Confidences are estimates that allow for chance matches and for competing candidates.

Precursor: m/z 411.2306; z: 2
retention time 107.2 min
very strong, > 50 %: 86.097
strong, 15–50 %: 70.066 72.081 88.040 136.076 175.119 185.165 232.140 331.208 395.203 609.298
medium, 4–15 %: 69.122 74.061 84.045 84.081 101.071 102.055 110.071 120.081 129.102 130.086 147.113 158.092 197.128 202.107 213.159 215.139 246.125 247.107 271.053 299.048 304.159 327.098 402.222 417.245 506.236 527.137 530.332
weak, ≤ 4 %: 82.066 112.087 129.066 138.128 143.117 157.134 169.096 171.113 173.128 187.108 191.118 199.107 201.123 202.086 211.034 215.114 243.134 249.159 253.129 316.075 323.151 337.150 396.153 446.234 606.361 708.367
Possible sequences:
#1 LVYDGVR [near certain]
Formula: C37H60N10O11
Calculated monoisotopic mass: 820.4443 Da
Bonds covered: 5 of 6
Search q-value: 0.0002
Stretches of unproven order: G5-V6
Fragment assignments:
immonium V 72.081
immonium L/I 86.097
immonium D 88.040
immonium R-NH3 112.087
immonium Y 136.076
y1-NH3 158.092
y1 175.119
a2 185.165
b2 213.159
y3 331.208
prec-H2O^2 402.222
y4 446.234
y5 609.298
y6 708.367

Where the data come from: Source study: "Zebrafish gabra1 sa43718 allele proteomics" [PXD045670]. In terms of species, the sample is from Danio rerio. Sample conditions: material: whole brain homogenate. The protease here was trypsin. Data acquired on Q Exactive.